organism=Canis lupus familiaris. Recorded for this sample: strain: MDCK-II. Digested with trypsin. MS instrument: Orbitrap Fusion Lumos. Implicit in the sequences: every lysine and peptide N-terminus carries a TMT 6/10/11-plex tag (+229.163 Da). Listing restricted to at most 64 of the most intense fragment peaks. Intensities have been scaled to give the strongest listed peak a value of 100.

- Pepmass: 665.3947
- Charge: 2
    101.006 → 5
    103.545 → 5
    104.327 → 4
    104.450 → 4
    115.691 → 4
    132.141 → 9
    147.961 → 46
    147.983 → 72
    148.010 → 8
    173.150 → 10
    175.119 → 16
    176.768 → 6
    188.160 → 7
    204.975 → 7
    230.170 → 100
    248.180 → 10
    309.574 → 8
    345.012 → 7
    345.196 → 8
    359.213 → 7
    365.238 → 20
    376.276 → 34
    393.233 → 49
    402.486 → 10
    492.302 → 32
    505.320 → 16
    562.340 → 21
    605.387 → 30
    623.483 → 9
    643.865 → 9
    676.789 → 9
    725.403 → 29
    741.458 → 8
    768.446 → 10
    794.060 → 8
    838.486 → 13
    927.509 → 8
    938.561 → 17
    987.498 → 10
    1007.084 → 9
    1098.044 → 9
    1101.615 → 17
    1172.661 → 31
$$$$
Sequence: YVLYGEK, probability 0.99
Modified residues: only the fixed ones | Calculated mass: 1328.7746 Da | Share of listed intensity explained: 47% | Bonds covered: 6 of 6 | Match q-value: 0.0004 | Protein's organism: Canis lupus | Residues whose order the peaks leave open: none
Matched peaks: y1 = 376.276; y2 = 505.320; y3 = 562.340; y4 = 725.403; y5 = 838.486; b1 = 393.233; b2 = 492.302; b3 = 605.387; b4 = 768.446; a1 = 365.238; whole tag = 230.170